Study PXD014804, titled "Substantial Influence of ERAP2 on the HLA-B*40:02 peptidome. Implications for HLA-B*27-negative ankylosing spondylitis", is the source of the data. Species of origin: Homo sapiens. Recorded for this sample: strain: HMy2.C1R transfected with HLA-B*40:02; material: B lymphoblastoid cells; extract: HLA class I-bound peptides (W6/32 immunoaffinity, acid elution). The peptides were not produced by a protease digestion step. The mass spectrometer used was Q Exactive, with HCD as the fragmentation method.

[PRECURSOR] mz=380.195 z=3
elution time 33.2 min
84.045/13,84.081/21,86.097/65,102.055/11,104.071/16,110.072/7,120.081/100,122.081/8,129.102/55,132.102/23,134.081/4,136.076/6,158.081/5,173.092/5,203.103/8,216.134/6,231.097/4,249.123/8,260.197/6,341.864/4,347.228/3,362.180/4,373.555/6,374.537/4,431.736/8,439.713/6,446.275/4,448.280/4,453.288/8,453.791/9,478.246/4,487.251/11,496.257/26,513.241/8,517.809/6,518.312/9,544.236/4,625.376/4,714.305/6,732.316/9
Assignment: FEREETSKL, probability 0.99
Modifications: none | Theoretical neutral mass: 1137.5666 Da | Explained intensity: 62% | Bond coverage: 6 of 8 | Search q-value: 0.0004 | Source protein: Transcription factor HIVEP2 (HIVEP2, P31629) | Protein's organism: Homo sapiens | Precursor neutral mass: 1137.563 Da
Labelled peaks: 84.045: imm. E-18 | 84.081: imm. K-17 | 86.097: imm. L/I | 102.055: imm. E | 120.081: imm. F | 132.102: y1 | 203.103: internal ET-28 | 216.134: internal SK | 231.097: internal ET | 249.123: a2 | 260.197: y2 | 347.228: y3 | 431.736: y7^2 | 448.280: y4 | 487.251: y8-18^2 | 496.257: y8^2 | 544.236: internal EREE